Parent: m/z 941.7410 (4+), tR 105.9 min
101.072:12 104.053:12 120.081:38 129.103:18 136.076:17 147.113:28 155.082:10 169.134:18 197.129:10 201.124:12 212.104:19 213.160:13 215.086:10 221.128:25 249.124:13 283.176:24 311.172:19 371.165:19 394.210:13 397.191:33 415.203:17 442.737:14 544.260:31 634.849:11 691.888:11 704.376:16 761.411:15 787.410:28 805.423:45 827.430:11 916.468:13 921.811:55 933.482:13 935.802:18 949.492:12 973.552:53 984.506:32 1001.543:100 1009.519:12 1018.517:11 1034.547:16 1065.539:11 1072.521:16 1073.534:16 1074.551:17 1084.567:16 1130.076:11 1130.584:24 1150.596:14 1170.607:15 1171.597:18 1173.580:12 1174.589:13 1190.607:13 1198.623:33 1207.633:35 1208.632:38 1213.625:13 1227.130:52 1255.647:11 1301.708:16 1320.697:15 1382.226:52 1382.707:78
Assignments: 147.113 -> y1 +K | 761.411 -> y13++ | 984.506 -> y17++ | 1084.567 -> y19++ +TV | 1198.623 -> y21++ +PM | 1227.130 -> y22++ +G | 1382.226 -> y26++ | 921.811 -> y26+++ | 704.376 -> b6 | 805.423 -> b7 +T | 1001.543 -> b9 +PV | 129.103 -> y1-H2O | 787.410 -> b7-H2O | 394.210 -> b7-H2O++ | 442.737 -> b8-H2O++ | 1320.697 -> b26-H2O++ | 973.552 -> a9 | 212.104 -> int(PGG) | 311.172 -> int(VPGG) | 101.072 -> imm. Q | 104.053 -> imm. M | 120.081 -> imm. F
Peptide: ERASFITPVPGGVGPMTVAMLMQSTVESAQRFLQK
ID confidence: 90%
Mods: none; Monoisotopic mass: 3762.9259 Da; Precursor error: +2.4 ppm; Bonds covered: 9 of 34; Protein: C-1-tetrahydrofolate synthase, cytoplasmic (Mthfd1, Q922D8); Organism: Mus musculus; Precursor neutral mass: 3762.935 Da; Residues the ladder does not order: E1-I6, P8-V9, P10-V13, P15-M16, T17-V18, A19-M22, Q23-Q34

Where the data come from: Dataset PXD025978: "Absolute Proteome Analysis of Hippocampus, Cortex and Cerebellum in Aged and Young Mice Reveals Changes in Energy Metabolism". Organism of origin: Mus musculus. Experimental condition: strain: C57BL/10J; extract: SDS lysate, MED FASP LysC and trypsin digest. Protein cleavage by trypsin. Instrument: Q Exactive HF (fragmentation by HCD).